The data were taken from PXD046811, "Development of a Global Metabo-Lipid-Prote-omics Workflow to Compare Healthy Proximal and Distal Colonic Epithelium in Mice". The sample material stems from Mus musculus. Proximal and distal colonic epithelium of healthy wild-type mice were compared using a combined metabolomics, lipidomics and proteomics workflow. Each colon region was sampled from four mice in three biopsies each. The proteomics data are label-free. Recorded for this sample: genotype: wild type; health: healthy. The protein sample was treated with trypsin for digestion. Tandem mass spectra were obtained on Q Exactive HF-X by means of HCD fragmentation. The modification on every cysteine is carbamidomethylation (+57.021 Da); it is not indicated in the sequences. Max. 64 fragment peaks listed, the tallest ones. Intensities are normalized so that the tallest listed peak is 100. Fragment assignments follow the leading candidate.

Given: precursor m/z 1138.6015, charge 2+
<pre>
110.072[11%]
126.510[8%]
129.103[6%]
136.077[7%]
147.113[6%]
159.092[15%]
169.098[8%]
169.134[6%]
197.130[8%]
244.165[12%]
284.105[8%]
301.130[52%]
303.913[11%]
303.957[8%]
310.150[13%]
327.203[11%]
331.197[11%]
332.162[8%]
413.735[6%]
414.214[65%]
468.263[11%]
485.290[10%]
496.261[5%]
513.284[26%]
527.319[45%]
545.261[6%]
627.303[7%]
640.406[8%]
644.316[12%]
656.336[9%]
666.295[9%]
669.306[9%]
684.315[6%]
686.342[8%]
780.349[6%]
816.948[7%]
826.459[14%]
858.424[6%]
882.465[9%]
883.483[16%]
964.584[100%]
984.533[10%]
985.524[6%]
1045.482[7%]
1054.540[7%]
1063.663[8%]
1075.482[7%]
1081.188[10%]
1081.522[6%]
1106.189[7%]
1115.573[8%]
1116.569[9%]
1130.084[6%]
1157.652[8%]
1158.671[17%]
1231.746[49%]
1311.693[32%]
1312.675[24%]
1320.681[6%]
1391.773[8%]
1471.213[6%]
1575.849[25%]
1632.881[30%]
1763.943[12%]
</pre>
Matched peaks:
ion	m/z
y1	147.113
y2	244.165
y3	331.197
y5	527.319
y6	640.406
y9	964.584
y10	1063.663
y12	1231.746
y13	1391.773
y15	1575.849
y16	1632.881
y16^2	816.948
y17	1763.943
y17^2	882.465
b2	301.130
b3	414.214
b4	513.284
b5	644.316
y1-H2O	129.103
b2-NH3	284.105
b4-NH3	496.261
b5-NH3	627.303
b6-NH3	684.315
a4	485.290
precursor-NH3^2	1130.084
int(PA)	169.098
int(VP-CO)	169.134
int(VP)	197.130
int(NLV)	327.203
imm(W)	159.092
Suggested sequence: WNLVMGPSCPAVPLNLPVSPK - 99%
Modified residues: only the fixed ones | Precursor error: +1.2 ppm | Protein match: NXPE family member 4 (Nxpe4, Q52KP5) | Protein positions: 45-65 | Order taken from the database: W1-N2, P7-S8, P10-A11, P13-N15, P17-V18